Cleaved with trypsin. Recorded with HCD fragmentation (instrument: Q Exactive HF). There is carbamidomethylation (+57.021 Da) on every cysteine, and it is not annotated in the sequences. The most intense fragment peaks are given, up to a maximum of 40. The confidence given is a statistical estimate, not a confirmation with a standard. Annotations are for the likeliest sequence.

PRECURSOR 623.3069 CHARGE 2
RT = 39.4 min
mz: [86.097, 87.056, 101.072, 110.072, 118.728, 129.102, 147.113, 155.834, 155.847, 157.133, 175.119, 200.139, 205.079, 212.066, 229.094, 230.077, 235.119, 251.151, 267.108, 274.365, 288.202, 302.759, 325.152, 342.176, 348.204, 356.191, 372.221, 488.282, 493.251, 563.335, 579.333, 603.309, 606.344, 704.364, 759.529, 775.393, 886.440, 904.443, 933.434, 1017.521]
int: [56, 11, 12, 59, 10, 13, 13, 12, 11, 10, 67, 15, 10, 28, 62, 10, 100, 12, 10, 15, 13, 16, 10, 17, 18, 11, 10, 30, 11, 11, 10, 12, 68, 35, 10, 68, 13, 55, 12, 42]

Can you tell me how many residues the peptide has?
Its length is 11 residues.

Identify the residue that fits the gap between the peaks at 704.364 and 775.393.
The observed gap, 71.029, agrees with the residue mass of alanine (A), 71.037.

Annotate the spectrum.
175.119: y1, 288.202: y2, 488.282: y4, 603.309: y5, 704.364: y6, 775.393: y7, 904.443: y8, 1017.521: y9, 229.094: b2, 342.176: b3, 212.066: b2-NH3, 325.152: b3-NH3, 87.056: a1, 86.097: immonium L/I

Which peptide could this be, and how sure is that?
NNLEATDAEIR
Match probability: 99%